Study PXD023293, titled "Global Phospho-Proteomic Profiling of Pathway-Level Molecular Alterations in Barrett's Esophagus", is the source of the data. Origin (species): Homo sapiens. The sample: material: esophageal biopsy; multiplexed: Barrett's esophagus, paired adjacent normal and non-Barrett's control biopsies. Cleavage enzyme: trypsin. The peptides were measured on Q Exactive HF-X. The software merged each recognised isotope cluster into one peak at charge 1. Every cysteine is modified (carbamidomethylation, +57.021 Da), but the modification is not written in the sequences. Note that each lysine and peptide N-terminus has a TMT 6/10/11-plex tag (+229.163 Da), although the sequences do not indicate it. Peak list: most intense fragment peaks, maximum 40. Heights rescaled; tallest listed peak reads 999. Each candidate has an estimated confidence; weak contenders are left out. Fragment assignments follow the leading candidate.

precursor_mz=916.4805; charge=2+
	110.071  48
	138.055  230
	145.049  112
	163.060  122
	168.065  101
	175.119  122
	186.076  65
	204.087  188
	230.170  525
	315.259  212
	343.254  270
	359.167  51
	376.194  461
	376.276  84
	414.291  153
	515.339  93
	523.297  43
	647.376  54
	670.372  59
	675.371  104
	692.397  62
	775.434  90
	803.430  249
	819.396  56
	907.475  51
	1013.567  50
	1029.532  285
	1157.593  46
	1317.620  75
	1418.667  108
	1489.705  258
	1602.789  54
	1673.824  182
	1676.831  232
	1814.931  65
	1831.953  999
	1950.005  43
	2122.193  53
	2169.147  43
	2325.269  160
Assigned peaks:
175.119 → y1
230.170 → cleaved tag
315.259 → a1
343.254 → b1
359.167 → y3-NH3
376.194 → y3
414.291 → b2
515.339 → b3
647.376 → a4
675.371 → b4
775.434 → a5
803.430 → b5
819.396 → y8
907.475 → p-H2O^2+
1013.567 → b7
1029.532 → y10
1157.593 → y11
1317.620 → y12
1418.667 → y13
1489.705 → y14
1831.953 → p
Peptide call: IATCQPLSGALDNSR
Estimated probability: 0.99
Close rivals: n/a
Mods: only the fixed ones | Formula: C73[13C]4H131N22[15N]O26S | Mass error: +0.2 ppm | Matched intensity: 69% | Backbone bonds with an ion: 8 of 14 | Order not fixed by the main ion series: P6-L7, S8-D12, N13-S14